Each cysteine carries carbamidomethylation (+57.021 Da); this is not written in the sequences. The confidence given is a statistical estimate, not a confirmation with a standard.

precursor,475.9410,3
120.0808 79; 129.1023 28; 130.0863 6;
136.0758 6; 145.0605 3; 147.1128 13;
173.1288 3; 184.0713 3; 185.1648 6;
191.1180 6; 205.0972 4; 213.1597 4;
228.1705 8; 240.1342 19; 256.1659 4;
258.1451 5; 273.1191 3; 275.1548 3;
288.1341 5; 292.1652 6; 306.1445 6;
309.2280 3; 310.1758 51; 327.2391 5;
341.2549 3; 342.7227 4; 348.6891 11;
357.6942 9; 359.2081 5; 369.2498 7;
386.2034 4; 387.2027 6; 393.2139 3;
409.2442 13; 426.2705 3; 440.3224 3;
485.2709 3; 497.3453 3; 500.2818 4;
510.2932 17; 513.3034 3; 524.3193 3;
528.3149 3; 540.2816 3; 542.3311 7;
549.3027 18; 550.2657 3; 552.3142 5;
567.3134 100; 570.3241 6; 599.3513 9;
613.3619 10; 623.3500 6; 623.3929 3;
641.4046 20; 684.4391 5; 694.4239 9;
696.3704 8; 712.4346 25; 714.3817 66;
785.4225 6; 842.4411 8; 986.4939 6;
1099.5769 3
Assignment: VKVLGSGAFGTVYK
Match probability: 99%
Modified residues: none
Formula: C67H108N16O18
Precursor error: -1.1 ppm
Measured neutral mass: 1424.801 Da
Order not fixed by the main ion series: V1-K2
Peak annotations:
- Imm-F, 120.0808
- y1-H2O, 129.1023
- y1-NH3, 130.0863
- Imm-Y, 136.0758
- GS internal, 145.0605
- y1, 147.1128
- VL-CO internal, 185.1648
- FG internal, 205.0972
- VL internal, 213.1597
- b2, 228.1705
- LGS-H2O internal, 240.1342
- LGS internal, 258.1451
- GSGA internal, 273.1191
- y5-H2O 2+, 275.1548
- FGT-H2O internal, 288.1341
- y2-H2O, 292.1652
- FGT internal, 306.1445
- b3-H2O, 309.2280
- y2, 310.1758
- b3, 327.2391
- KVL internal, 341.2549
- y6-H2O 2+, 348.6891
- y6 2+, 357.6942
- y7 2+, 393.2139
- y3, 409.2442
- b4, 440.3224
- b5, 497.3453
- b11-H2O 2+, 500.2818
- y4, 510.2932
- y5-H2O, 549.3027
- y5, 567.3134
- b7-H2O, 623.3929
- a8, 684.4391
- b8-H2O, 694.4239
- y6-H2O, 696.3704
- b8, 712.4346
- y6, 714.3817
- y7, 785.4225
- y8, 842.4411
- y10, 986.4939
- y11, 1099.5769

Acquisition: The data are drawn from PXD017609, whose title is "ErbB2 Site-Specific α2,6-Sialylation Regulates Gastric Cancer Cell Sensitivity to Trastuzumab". Biological source: Homo sapiens. Sample details: material: ErbB2 immunoprecipitate, gel band. Proteins were proteolysed with trypsin. Acquired on Orbitrap Fusion with HCD.